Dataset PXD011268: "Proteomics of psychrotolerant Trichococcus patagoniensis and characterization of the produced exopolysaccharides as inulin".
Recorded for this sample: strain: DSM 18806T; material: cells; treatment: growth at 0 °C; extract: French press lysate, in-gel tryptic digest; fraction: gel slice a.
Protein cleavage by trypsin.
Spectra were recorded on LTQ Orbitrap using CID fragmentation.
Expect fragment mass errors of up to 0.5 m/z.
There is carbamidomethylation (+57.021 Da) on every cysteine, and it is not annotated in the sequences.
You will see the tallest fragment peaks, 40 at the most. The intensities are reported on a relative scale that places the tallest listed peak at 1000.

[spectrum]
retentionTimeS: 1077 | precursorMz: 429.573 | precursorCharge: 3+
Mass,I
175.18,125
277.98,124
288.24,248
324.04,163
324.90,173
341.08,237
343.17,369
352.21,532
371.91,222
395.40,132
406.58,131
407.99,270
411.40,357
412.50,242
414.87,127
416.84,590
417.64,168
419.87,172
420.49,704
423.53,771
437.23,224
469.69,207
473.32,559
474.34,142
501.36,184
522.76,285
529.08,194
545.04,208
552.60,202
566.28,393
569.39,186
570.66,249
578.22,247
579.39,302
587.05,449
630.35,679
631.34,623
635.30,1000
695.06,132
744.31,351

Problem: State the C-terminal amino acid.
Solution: K, that is, lysine.

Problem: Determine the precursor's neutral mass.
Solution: 1285.697 Da, obtained as 3 × (m/z − 1.00728).

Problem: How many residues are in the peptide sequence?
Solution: 11 residues.

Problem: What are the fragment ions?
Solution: 352.21 (y6 2+), 416.84 (y7 2+ +E), 473.32 (y8 2+ +L), 522.76 (y9 2+ +V), 437.23 (b4-H2O), 469.69 (b8-H2O 2+), 423.53 (prec-H2O 3+)

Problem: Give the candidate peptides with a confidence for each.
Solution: QNVLEEKDIAK, probability 0.99

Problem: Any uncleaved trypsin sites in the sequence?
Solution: Yes, 1; the enzyme did not cut after K7.

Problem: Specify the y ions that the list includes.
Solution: y6, y7, y8 and y9.

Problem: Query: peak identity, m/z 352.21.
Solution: m/z 352.21, ion y6 2+, the last 6 residues (EKDIAK), charge 2+.